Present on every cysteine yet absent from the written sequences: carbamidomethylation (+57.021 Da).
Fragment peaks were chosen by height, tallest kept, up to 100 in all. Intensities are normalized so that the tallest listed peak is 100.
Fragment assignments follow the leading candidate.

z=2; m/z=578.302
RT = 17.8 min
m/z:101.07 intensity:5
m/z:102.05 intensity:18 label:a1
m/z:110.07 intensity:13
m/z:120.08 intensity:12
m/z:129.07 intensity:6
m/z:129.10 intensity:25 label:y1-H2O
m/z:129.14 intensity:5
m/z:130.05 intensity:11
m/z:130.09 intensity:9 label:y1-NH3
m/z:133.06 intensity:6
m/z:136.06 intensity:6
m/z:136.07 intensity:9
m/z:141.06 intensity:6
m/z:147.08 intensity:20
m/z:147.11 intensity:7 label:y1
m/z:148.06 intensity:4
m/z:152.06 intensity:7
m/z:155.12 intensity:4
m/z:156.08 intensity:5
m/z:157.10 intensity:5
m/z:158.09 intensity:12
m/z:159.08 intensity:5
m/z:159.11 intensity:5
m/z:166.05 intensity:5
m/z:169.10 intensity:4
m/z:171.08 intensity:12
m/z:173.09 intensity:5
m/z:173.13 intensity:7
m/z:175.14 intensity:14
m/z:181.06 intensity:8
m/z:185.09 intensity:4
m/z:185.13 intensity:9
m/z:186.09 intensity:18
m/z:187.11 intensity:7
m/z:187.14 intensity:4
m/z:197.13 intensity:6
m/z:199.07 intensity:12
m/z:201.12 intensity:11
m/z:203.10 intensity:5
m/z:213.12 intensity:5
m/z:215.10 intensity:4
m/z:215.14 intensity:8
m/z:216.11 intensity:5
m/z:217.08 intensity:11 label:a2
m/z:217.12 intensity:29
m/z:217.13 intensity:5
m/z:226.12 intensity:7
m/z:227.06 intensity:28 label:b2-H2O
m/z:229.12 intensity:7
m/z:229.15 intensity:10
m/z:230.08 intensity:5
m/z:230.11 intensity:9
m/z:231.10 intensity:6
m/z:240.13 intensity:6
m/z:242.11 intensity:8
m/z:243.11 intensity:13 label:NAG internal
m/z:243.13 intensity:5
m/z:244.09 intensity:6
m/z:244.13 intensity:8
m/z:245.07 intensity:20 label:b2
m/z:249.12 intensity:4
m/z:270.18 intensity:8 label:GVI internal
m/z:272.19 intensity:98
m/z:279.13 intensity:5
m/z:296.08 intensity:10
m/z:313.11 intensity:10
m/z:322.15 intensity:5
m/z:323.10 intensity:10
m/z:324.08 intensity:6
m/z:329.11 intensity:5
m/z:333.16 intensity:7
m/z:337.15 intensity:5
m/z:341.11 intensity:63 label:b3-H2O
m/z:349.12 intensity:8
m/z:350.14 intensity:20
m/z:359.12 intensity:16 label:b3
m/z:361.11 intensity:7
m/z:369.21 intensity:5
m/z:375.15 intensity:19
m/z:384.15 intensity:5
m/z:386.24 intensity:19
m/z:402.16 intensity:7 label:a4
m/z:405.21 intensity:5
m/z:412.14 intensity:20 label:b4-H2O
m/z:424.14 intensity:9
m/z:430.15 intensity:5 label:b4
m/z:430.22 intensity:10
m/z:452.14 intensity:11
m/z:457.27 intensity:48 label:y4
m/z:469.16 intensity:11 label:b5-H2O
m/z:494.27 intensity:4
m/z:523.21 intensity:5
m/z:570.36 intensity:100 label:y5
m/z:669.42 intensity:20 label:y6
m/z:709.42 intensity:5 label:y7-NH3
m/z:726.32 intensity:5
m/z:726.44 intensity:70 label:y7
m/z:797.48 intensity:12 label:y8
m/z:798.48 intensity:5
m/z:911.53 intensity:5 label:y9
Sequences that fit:
  EDNAGVIVNPK, 0.99
PTMs: none
Chemical formula: C49H82N14O18
Matched intensity: 42%
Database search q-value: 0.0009
Protein: L17A (DASC09_032200, A0AAV5QMY5)
Location: 93-103
Measured neutral mass: 1154.589 Da
Specificity: one end was not made by the enzyme

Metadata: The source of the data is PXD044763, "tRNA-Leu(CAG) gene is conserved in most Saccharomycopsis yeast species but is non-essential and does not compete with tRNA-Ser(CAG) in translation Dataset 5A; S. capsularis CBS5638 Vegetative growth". Sampled organism(s): Saccharomycopsis capsularis. Proteins were proteolysed with trypsin. Mass spectrometer Q Exactive, fragmentation HCD.